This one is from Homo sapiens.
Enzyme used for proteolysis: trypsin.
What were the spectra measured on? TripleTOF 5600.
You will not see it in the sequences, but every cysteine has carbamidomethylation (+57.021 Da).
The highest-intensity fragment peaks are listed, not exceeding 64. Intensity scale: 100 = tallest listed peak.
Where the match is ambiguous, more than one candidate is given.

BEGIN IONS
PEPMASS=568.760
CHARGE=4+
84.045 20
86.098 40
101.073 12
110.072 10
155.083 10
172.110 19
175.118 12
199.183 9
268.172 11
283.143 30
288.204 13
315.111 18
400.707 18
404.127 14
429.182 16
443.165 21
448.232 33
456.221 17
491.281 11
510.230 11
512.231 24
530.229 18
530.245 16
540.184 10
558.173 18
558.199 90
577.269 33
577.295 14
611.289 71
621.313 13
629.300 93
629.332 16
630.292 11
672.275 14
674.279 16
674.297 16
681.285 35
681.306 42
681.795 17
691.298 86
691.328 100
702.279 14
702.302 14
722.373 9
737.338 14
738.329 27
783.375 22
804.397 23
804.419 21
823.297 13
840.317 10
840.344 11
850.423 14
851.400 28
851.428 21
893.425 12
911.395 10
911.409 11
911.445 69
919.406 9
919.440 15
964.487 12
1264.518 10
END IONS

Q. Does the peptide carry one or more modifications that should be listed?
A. Negative.

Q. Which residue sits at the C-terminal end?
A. Residue: arginine (R).

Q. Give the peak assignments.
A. 175.118: y1 +R; 288.204: y2 +L; 448.232: y3 +C; 577.269: y4 +E; 691.328: y5 +N; 804.397: y6 +I; 919.440: y7 +D; 1264.518: y10 +GCQ; 681.306: y11++ +P; 429.182: b4; 530.229: b5 +T; 629.300: b6 +V; 783.375: b8 +PG; 911.445: b9 +Q; 456.221: b9++; 674.297: y5-NH3; 512.231: b5-H2O; 611.289: b6-H2O; 893.425: b9-H2O; 315.111: int. PGC; 443.165: int. QPGC; 558.199: int. PGCQD; 84.045: immonium E-H2O; 86.098: immonium L/I; 110.072: immonium H

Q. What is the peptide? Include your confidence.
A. SGFHTVPGQPGCQDINECLR (secure, 99%)

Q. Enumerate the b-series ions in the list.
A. b4, b5, b6, b8 and b9.

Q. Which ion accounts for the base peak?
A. The peak at m/z 691.328 is the ion y5, which here means the last 5 residues (NECLR), charge 1+.

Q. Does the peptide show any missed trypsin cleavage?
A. Zero.